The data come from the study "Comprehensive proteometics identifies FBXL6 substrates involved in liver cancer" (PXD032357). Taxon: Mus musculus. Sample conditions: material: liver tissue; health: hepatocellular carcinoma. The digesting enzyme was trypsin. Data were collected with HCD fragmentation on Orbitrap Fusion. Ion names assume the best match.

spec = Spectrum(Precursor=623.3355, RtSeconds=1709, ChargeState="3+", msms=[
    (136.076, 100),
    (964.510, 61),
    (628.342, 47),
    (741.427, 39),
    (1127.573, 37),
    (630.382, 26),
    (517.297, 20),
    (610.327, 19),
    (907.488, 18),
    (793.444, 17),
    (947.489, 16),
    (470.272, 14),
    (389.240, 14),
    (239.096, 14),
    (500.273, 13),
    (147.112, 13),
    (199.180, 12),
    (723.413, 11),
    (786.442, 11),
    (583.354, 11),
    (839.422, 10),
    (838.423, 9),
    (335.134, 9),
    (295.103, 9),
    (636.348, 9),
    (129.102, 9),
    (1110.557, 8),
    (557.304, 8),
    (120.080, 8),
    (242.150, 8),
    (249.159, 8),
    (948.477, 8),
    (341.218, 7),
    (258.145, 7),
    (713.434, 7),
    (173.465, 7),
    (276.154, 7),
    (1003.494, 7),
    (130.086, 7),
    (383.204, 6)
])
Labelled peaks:
y(1) 147.112
y(2) 276.154
y(3) 389.240
y(4) 517.297
y(5) 630.382
y(6) 793.444
y(7) 907.488
y(8) 964.510
y(9) 1127.573
b(6) 628.342
b(7) 741.427
y(1)-H2O 129.102
y(1)-NH3 130.086
y(2)-H2O 258.145
y(4)-NH3 500.273
y(8)-NH3 947.489
b(3)-H2O 383.204
b(6)-H2O 610.327
b(7)-H2O 723.413
a(7) 713.434
int(LQ) 242.150
int(YGN) 335.134
int(GGLI) 341.218
int(K[GG]GGL) 470.272
immonium Y 136.076
Top hit: ASK[GG]GGLIYGNYLQLEK, secure, 99%
Elemental formula: C84H134N22O26; Monoisotopic mass: 1866.9840 Da; Precursor error: +0.4 ppm; Explained intensity: 79%; Cleavages seen: 10 of 15; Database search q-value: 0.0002; Order not fixed by the main ion series: A1-L6